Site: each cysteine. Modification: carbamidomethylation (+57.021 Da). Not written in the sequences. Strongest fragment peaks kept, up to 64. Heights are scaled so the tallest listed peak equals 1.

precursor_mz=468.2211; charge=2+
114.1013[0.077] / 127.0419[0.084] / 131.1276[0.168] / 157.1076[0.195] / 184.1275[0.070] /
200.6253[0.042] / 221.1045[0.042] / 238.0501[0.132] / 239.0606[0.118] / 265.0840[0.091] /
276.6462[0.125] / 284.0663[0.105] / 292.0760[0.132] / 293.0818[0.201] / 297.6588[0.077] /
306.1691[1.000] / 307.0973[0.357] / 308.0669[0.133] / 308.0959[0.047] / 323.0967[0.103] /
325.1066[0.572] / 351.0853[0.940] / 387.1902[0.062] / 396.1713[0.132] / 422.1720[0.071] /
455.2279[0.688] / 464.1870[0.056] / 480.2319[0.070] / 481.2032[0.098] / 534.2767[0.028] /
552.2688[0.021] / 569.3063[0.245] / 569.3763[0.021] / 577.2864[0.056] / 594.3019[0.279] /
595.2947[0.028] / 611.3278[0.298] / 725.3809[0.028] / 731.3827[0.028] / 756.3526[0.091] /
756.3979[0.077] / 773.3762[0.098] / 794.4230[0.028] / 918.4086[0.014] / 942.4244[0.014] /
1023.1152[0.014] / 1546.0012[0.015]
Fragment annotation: 480.2319 is y4, 577.2864 is y5, 157.1076 is y1-H2O
Best candidate: RDSPSM(ox)AR
Posterior probability: 0.50
Other candidates: another sequence or form (0.50)

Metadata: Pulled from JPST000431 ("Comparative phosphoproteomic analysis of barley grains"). Recorded for this sample: organism: Hordeum vulgare; material: seed embryo; extract: phosphopeptide enrichment (HAMMOC). Enzyme used for proteolysis: trypsin. Run on TripleTOF 5600.